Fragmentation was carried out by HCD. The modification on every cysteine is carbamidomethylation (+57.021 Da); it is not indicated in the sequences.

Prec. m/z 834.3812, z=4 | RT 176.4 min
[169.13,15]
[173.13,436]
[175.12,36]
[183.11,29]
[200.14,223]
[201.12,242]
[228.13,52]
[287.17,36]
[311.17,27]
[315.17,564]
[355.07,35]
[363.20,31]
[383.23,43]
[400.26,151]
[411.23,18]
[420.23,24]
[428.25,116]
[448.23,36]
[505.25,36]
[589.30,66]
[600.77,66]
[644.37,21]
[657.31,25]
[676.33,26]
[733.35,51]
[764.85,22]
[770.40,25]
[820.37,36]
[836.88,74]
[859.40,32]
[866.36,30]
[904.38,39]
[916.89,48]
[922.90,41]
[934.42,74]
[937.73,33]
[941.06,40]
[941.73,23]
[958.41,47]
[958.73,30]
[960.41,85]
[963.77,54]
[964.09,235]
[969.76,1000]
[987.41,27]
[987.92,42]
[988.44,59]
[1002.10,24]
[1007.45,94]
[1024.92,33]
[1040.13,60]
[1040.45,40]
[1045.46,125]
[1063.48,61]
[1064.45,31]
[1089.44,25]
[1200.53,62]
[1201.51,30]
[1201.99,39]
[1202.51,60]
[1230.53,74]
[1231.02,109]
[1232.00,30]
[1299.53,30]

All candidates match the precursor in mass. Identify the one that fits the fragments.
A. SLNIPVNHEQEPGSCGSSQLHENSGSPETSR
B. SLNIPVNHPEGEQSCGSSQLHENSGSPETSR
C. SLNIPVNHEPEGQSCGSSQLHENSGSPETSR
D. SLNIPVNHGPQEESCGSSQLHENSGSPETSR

D = SLNIPVNHGPQEESCGSSQLHENSGSPETSR. Matched b and y ions per candidate: 24 for A, 24 for B, 24 for C and 27 for D.

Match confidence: very high, 99%
Labelled peaks: a2 173.13; y1 175.12; b2-H2O 183.11; internal-LN-CO 200.14; b2 201.12; internal-LN 228.13; a3 287.17; internal-PVN 311.17; b3 315.17; y3 363.20; a4 400.26; b4-NH3 411.23; b4 428.25; internal-PVNH 448.23; internal-PVNHG 505.25; y5 589.30; y11++ 600.77; y12++ 657.31; y6 676.33; y7 733.35; y14++ 764.85; y8 820.37; y16++ 836.88; y24+++ 866.36; y25+++ 904.38; y17++ 916.89; y9 934.42; y18++ 960.41; y27+++ 969.76; y28+++ 1007.45; y19++ 1024.92; y29+++ 1045.46; y10 1063.48; y20++ 1089.44; y11 1200.53; y22++ 1201.99; y23++ 1230.53